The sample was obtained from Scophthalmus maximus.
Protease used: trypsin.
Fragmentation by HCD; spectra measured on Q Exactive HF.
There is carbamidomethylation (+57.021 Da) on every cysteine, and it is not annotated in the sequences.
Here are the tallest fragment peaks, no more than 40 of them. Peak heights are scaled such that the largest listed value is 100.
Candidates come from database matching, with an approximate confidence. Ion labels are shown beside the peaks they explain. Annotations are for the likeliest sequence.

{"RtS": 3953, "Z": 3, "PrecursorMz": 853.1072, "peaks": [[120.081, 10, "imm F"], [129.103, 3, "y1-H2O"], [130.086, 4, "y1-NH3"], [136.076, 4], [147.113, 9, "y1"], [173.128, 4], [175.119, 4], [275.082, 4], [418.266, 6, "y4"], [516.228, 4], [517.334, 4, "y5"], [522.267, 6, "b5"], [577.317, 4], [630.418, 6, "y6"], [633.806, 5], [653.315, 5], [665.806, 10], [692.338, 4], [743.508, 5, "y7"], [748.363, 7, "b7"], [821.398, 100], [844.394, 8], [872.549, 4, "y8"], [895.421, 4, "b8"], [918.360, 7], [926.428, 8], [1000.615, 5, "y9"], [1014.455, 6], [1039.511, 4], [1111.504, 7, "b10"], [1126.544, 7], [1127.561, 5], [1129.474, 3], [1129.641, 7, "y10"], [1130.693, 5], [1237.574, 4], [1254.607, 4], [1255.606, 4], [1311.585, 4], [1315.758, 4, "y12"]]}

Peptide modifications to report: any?
No modifications to list.

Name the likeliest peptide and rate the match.
IHAEAPEFTDMSVEQEILVTGIK
Chance of being right: 0.90
Competing matches: none found

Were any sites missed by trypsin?
No missed cleavages.

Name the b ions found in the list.
b5, b7, b8 and b10.

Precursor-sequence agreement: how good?
The mass error is +8.4 ppm, as the calculated m/z is 853.1000.

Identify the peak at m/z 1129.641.
You are looking at y10 at m/z 1129.641, which corresponds to the last 10 residues (EQEILVTGIK), charge 1+.